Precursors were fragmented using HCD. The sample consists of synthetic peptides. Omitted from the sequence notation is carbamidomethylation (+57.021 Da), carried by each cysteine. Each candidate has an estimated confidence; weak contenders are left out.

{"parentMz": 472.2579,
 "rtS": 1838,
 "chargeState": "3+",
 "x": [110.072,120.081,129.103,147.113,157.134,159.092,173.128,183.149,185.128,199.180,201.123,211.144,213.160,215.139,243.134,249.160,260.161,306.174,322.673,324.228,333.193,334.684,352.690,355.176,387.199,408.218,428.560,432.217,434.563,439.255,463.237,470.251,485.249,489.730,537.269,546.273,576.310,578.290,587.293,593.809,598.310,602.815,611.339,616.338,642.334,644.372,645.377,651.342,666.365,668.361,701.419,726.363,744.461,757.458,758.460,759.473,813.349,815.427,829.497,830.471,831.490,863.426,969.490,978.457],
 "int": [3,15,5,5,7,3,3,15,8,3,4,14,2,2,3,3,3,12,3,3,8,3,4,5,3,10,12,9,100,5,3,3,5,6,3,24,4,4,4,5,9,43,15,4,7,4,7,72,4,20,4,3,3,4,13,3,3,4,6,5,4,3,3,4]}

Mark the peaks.
147.113 (y_1 +K); 333.193 (y_2 +W); 470.251 (y_3 +H); 598.310 (y_5 +GA); 726.363 (y_6 +Q); 863.426 (y_7 +H); 432.217 (y_7++); 978.457 (y_8 +D); 489.730 (y_8++); 546.273 (y_9++ +L); 602.815 (y_10++ +L); 651.342 (y_11++ +P); 434.563 (y_11+++); 211.144 (b_2 +LP); 324.228 (b_3 +L); 129.103 (y_1-H2O); 355.176 (y_6-NH3++); 537.269 (y_9-H2O++); 593.809 (y_10-H2O++); 642.334 (y_11-H2O++); 183.149 (a_2); 439.255 (internal-PLLD); 576.310 (internal-PLLDH); 110.072 (immonium H); 159.092 (immonium W)

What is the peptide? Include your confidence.
LPLLDHQGAHWK (prob. 0.99)